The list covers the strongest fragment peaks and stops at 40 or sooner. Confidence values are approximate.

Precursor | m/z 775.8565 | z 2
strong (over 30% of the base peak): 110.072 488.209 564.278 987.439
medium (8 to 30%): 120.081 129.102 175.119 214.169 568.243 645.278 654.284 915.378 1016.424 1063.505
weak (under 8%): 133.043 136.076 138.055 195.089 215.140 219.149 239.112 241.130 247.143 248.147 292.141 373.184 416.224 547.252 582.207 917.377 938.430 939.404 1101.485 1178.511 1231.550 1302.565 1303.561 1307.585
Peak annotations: 175.119 is y1 +R; 564.278 is y4 +PYE; 1063.505 is y9; 373.184 is b3 +TRD; 488.209 is b4 +D; 987.439 is b9; 547.252 is y4-NH3; 241.130 is b2-NH3; 568.243 is b5-NH3; 654.284 is b6-H2O; 136.076 is immonium Y
Likeliest peptide: TRDDPSSIDPYER
Probability: 0.90
Formula: C64H99N19O26; Calculated mass: 1549.7009 Da; Matched intensity: 64%; Bonds covered: 4 of 12; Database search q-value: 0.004; Protein match: beta-N-acetylhexosaminidase (DPMN_001001, A0A9D4MGY9); Protein positions: 183-195; Protein's organism: Dreissena polymorpha; Neutral mass: 1549.698 Da; Residues whose order the peaks leave open: T1-D3, P5-D9, P10-E12

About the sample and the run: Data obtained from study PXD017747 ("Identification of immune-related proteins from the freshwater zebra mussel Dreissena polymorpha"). Sample species: Dreissena polymorpha. The proteins underwent trypsin digestion. Measured on Q Exactive HF.